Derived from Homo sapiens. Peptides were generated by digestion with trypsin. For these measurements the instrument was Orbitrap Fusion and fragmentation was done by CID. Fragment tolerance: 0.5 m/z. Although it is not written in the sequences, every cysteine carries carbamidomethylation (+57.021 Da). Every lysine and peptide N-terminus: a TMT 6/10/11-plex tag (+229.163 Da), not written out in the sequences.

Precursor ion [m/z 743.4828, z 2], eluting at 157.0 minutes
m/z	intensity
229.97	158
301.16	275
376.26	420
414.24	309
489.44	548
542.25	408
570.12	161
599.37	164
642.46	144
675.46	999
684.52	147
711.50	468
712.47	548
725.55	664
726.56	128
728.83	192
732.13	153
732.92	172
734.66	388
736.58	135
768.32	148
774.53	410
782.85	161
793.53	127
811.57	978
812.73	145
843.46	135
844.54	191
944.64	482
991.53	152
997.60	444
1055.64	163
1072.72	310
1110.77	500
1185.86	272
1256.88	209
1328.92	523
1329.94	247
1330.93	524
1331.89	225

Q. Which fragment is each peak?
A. 376.26 is y1 +K | 489.44 is y2 +L | 675.46 is y3 +W | 774.53 is y4 +V | 944.64 is y6 +GL | 1072.72 is y7 +Q | 1185.86 is y8 +L | 301.16 is b1 +A | 414.24 is b2 +L | 542.25 is b3 +Q | 599.37 is b4 +G | 712.47 is b5 +L | 811.57 is b6 +V | 997.60 is b7 +W | 1110.77 is b8 +L | 1055.64 is y7-NH3 | 793.53 is b6-H2O | 684.52 is a5 | 734.66 is precursor-H2O^2 | 812.73 is b6+i

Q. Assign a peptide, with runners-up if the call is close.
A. ALQGLVWLK
Assignment confidence: 99%

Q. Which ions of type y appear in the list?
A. y1, y2, y3, y4, y6, y7 and y8.

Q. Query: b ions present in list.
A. b1, b2, b3, b4, b5, b6, b7 and b8.

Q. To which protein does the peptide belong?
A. RUN and FYVE domain-containing protein 2 (RUFY2, Q8WXA3), residues 531 to 539.

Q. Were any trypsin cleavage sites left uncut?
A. No missed cleavages.